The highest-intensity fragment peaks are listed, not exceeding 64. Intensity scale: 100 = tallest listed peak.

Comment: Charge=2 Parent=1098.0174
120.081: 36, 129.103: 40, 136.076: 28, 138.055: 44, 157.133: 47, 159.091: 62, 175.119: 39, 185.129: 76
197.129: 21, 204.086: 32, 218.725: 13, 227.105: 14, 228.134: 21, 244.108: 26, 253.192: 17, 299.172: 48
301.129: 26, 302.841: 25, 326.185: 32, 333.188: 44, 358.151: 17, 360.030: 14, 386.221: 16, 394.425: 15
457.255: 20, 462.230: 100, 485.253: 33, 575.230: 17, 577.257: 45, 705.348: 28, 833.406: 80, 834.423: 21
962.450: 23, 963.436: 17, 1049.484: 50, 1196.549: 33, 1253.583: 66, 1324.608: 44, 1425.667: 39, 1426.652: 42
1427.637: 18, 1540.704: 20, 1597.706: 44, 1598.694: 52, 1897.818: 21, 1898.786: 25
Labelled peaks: Imm-F (120.081); a2 (157.133); Imm-W (159.091); y1 (175.119); b2 (185.129); internal IGG (228.134); internal GW (244.108); internal AIGG (299.172); internal GGW (301.129); y3 (333.188); internal GGWG (358.151); y4 (462.230); y5 (577.257); y6 (705.348); y8 (833.406); y9 (962.450); y10 (1049.484); y11 (1196.549); y12 (1253.583); y13 (1324.608); y14 (1425.667); y15 (1540.704); y16 (1597.706); y19 (1897.818)
Candidate: IAIGGWGDTAGFSEGAKDEASR - confident, 99%
Modified residues: none; Elemental formula: C94H143N27O34; Error: -4.0 ppm; Share of listed intensity explained: 65%; Backbone bonds with an ion: 16 of 21; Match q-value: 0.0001; Neutral mass: 2194.020 Da; Peptide ends: one end was not made by the enzyme; Residues the ladder does not order: I1-A2, G4-W6, G15-A16, A20-S21

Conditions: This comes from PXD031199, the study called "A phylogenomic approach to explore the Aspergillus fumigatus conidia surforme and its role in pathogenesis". Conditions of this sample: material: conidial surface peptides (trypsin shaving); medium: potato dextrose agar. Peptides were generated by digestion with trypsin. The instrument was Q Exactive HF.